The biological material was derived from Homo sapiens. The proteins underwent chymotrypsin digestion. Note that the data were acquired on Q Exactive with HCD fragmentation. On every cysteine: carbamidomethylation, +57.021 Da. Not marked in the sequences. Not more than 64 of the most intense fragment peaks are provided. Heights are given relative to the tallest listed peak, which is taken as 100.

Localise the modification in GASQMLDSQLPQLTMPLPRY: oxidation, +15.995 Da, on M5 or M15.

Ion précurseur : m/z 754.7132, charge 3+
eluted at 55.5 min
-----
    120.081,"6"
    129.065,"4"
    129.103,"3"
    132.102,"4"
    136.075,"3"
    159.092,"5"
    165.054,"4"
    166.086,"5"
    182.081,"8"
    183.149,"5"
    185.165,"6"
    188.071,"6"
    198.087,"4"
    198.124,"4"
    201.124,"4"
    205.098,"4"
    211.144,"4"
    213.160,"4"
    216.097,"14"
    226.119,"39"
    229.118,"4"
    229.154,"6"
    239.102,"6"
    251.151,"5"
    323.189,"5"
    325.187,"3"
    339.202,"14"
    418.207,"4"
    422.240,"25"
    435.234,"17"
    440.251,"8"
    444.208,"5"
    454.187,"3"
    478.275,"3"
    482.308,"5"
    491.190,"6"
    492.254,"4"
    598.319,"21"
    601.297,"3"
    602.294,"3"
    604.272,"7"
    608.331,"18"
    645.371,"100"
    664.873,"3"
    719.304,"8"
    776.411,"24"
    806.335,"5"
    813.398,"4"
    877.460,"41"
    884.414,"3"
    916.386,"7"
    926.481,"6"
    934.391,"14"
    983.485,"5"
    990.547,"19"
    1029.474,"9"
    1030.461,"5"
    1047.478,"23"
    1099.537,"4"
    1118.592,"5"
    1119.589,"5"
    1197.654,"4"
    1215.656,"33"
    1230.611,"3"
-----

Fits M5, not M15: y_6 at 776.411, y_7 at 877.460 and y_10 at 1215.656. The site of modification is M5; the peptide is GASQM(ox)LDSQLPQLTMPLPRY.

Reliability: confident, 99%
Assigned peaks:
* 129.065 = b_2
* 136.075 = imm(Y)
* 182.081 = y_1
* 183.149 = LP-CO internal
* 198.087 = b_3-H2O
* 198.124 = PQ-CO internal
* 201.124 = LD-CO internal
* 211.144 = LP internal
* 216.097 = b_3
* 226.119 = PQ internal
* 229.118 = LD internal
* 323.189 = y_5++
* 339.202 = QLP internal
* 418.207 = y_3-NH3
* 435.234 = y_3
* 440.251 = PQLT internal
* 444.208 = LDSQ internal
* 491.190 = b_5
* 604.272 = b_6
* 608.331 = y_10++
* 645.371 = y_5
* 664.873 = y_11++
* 719.304 = b_7
* 776.411 = y_6
* 806.335 = b_8
* 877.460 = y_7
* 916.386 = b_9-H2O
* 934.391 = b_9
* 990.547 = y_8
* 1029.474 = b_10-H2O
* 1030.461 = b_10-NH3
* 1047.478 = b_10
* 1118.592 = y_9
* 1119.589 = y_9 13C
* 1197.654 = y_10-H2O
* 1215.656 = y_10